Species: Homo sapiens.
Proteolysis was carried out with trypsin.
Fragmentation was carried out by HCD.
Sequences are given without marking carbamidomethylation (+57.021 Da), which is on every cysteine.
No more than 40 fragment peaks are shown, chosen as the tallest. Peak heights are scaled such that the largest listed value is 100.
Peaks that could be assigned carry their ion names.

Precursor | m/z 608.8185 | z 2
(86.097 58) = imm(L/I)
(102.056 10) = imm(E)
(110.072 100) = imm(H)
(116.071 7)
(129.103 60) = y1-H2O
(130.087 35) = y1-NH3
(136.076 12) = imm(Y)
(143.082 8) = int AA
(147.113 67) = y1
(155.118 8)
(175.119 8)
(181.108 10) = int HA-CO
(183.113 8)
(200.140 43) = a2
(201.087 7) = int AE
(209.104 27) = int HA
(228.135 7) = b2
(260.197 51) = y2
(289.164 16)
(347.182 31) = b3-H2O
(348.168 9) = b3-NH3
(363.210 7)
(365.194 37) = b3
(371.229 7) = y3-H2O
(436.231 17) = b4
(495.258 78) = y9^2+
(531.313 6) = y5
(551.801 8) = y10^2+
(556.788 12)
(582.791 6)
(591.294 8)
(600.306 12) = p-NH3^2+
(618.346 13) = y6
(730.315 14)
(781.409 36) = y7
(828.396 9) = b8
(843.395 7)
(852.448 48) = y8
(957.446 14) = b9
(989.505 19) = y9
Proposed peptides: {"NLHAYSAAELK": "very high, 99%"}
Mods: none
Elemental formula: C54H85N15O17
Theoretical neutral mass: 1215.6248 Da
Error: -1.9 ppm
Protein's organism: Homo sapiens
Measured neutral mass: 1215.622 Da